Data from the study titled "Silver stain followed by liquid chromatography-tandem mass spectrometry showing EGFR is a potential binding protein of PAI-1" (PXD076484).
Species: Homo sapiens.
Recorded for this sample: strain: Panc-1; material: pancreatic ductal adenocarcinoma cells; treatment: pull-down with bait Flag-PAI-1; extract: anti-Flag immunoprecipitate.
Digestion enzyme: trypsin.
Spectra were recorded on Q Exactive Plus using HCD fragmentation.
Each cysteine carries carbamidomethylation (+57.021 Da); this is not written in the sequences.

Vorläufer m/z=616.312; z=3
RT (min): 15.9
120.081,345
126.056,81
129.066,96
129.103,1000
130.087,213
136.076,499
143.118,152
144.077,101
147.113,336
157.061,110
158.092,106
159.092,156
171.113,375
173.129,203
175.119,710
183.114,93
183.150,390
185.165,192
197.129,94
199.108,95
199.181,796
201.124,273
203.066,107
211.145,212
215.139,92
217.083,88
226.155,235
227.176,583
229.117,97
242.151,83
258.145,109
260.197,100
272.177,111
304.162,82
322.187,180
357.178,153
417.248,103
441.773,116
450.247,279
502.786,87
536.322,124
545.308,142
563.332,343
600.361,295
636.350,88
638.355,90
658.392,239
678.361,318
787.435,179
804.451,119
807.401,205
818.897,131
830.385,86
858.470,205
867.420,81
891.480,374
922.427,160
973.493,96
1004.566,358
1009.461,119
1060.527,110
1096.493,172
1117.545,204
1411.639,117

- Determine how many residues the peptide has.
  Number of residues: 16.

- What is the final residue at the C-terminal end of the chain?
  R (arginine).

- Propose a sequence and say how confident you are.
  LPPKSEVSSDEDIQFR
Confidence: secure

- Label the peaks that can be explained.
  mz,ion
175.119,y1
322.187,y2
450.247,y3
563.332,y4
678.361,y5
807.401,y6
922.427,y7
1009.461,y8
1096.493,y9
1411.639,y12
818.897,y14++
867.420,y15++
211.145,b2
158.092,y1-NH3
183.150,a2
357.178,int DIQ
638.355,int PPKSEV
120.081,imm. F

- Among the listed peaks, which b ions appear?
  b2.